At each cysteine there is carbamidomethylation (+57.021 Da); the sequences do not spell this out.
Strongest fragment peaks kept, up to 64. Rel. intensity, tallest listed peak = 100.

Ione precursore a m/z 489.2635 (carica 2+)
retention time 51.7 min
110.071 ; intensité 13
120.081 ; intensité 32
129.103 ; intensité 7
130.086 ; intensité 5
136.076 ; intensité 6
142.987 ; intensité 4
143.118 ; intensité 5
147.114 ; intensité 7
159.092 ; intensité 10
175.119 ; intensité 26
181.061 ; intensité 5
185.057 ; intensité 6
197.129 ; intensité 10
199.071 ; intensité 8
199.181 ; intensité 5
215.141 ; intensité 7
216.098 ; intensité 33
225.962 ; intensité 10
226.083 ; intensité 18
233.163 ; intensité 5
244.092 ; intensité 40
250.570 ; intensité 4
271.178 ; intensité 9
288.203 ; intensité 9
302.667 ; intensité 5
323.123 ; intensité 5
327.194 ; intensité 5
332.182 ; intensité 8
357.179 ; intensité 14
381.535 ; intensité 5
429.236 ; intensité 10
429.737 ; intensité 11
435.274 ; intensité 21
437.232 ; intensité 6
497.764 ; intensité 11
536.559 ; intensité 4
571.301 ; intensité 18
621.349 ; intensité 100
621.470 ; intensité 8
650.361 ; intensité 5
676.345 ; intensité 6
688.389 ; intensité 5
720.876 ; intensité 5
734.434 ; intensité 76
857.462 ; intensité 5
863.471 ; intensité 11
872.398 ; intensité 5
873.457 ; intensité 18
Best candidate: NEIWFIR [99%]
Modified residues: none | Share of listed intensity explained: 62% | Cleavages seen: 6 of 6 | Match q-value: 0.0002 | Protein match: Putative heme-binding protein 1-like (soul4, A0A2U9BNA8) | Protein positions: 238-244 | Precursor neutral mass: 976.512 Da | Order not shown by the fragments: none
Peak labels:
imm. F	120.08
imm. W	159.09
y1	175.12
a2	216.10
b2-H2O	226.08
b2	244.09
y2-NH3	271.18
y2	288.20
y4-NH3++	302.67
b3	357.18
y3	435.27
y4	621.35
y5	734.43
y6	863.47

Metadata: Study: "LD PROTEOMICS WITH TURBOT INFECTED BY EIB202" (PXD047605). Sample from Scophthalmus maximus. Recorded for this sample: material: liver lipid droplets; time: 48 hours post-injection; treatment: PBS injection (control). Proteins were digested with trypsin. The fragmentation method was HCD, and the measurements were made on Q Exactive HF.